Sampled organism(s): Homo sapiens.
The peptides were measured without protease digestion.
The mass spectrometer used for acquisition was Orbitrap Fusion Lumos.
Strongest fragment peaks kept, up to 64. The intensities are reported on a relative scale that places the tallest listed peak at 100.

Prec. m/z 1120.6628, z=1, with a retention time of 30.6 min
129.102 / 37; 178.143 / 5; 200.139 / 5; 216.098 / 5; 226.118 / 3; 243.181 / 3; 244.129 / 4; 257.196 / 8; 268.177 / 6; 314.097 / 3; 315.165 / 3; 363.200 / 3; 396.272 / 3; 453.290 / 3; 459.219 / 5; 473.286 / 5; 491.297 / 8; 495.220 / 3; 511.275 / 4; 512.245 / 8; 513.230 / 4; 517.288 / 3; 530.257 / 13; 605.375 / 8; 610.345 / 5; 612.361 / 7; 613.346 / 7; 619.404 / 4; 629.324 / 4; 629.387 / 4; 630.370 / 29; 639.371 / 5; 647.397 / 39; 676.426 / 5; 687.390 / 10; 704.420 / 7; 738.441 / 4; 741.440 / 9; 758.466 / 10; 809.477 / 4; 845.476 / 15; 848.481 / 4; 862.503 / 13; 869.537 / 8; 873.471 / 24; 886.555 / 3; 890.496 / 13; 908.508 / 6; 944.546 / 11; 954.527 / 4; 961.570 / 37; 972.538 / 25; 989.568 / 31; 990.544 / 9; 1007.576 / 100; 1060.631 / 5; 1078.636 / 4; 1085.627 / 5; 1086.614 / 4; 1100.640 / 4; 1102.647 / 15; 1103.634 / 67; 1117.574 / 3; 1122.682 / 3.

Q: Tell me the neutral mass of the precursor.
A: It is 1119.656 Da, since (m/z − 1.00728) × 1 gives that value.

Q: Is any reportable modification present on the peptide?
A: None to report.

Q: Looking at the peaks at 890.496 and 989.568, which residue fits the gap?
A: A gap of 99.072 fits valine (V), residue mass 99.068.

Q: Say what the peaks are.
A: 200.139 internal AK | 257.196 internal KK | 363.200 b3 | 473.286 b4-H2O | 491.297 b4 | 613.346 y5-NH3 | 619.404 a5 | 629.387 b5-H2O | 630.370 y5 | 647.397 b5 | 676.426 a6 | 687.390 b6-NH3 | 704.420 b6 | 741.440 y6-NH3 | 758.466 y6 | 862.503 a7 | 869.537 y7-NH3 | 873.471 b7-NH3 | 886.555 y7 | 890.496 b7 | 961.570 a8 | 972.538 b8-NH3 | 989.568 b8 | 1102.647 precursor-H2O | 1103.634 precursor-NH3

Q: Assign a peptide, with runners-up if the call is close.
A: YAKKRGWVL [0.99]